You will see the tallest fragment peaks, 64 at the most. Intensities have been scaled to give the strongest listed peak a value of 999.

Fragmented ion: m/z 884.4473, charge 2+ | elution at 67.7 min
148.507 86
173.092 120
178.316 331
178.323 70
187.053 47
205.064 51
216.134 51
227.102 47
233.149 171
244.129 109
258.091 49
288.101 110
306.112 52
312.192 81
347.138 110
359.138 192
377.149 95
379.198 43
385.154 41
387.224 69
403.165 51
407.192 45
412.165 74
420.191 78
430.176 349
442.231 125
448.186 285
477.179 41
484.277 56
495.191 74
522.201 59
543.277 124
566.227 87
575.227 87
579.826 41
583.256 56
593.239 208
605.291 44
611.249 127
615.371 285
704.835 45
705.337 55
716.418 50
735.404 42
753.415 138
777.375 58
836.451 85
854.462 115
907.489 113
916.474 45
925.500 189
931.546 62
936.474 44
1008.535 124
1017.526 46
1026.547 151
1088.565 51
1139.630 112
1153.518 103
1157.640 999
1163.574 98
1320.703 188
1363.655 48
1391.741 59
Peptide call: TCTAAYPESKTPLTATL
Reliability: confident, 99%
Formula: C77H126N18O27S | Theoretical neutral mass: 1766.8761 Da | Error: +2.3 ppm | Intensity explained: 64% | Organism: Homo sapiens | Precursor neutral mass: 1766.880 Da | Order not shown by the fragments: T1-C2, P7-E8, S9-K10, P12-L13, T14-A15, T16-L17
Ion assignments: internal-TA at 173.092, b(2)-H2O at 187.053, b(2) at 205.064, internal-SK at 216.134, internal-PE at 227.102, y(2) at 233.149, internal-TAA at 244.129, b(3)-H2O at 288.101, b(3) at 306.112, internal-TPL at 312.192, internal-CTAA at 347.138, b(4)-H2O at 359.138, b(4) at 377.149, y(4)-H2O at 387.224, internal-TAAY at 407.192, a(5) at 420.191, b(5)-H2O at 430.176, internal-PESK at 442.231, b(5) at 448.186, internal-PLTAT at 484.277, internal-PESKT at 543.277, a(6) at 583.256, b(6)-H2O at 593.239, b(6) at 611.249, y(6) at 615.371, y(7) at 716.418, y(9) at 931.546, y(11)-H2O at 1139.630, b(11) at 1153.518, y(11) at 1157.640, y(12) at 1320.703, b(13) at 1363.655, y(13) at 1391.741

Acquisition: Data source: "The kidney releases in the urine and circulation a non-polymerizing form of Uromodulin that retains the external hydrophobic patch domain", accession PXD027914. The sample was sourced from Homo sapiens. Recorded for this sample: method: Orbitrap Fusion Lumos, chymotrypsin digest, EThcD. Peptides were generated by digestion with chymotrypsin. Fragmentation used: HCD.